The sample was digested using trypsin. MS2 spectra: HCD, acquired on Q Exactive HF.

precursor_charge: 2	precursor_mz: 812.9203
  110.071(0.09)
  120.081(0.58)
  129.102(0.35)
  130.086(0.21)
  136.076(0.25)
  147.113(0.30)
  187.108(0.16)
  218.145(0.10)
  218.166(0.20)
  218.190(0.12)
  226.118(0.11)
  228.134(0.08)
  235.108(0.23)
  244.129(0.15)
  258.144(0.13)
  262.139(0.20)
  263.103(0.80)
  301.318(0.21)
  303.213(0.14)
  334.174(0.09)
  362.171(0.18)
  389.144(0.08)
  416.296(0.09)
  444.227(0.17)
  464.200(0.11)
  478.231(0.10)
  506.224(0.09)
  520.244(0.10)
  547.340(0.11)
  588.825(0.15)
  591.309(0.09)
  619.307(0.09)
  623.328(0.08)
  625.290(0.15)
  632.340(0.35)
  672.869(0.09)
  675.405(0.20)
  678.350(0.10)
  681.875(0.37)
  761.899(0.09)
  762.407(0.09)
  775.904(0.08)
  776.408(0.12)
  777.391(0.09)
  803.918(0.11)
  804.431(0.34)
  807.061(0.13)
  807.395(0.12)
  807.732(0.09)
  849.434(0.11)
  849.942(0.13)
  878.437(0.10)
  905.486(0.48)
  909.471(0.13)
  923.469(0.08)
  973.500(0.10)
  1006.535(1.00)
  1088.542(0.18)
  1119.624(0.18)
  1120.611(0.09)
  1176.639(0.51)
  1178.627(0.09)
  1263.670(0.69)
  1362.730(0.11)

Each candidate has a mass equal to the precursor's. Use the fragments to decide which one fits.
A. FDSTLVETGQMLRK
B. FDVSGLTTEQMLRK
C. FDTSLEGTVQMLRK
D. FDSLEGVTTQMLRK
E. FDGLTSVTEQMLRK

Candidate B, FDVSGLTTEQMLRK.

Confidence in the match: almost certain, 99%
Peak identities:
ion	m/z
y1 +K	147.113
y2 +R	303.213
y3 +L	416.296
y4 +M	547.340
y6 +EQ	804.431
y7 +T	905.486
y8 +T	1006.535
y9 +L	1119.624
y10 +G	1176.639
y10^2	588.825
y11 +S	1263.670
y11^2	632.340
y12 +V	1362.730
y12^2	681.875
b2 +FD	263.103
b3 +V	362.171
b5 +SG	506.224
b6 +L	619.307
y1-H2O	129.102
y1-NH3	130.086
y11-H2O^2	623.328
y12-H2O^2	672.869
a2	235.108
a3	334.174
a5	478.231
a6	591.309
parent-H2O^2	803.918
internal VS	187.108
internal VSG-H2O	226.118
internal VSG	244.129
internal SGL	258.144
imm F	120.081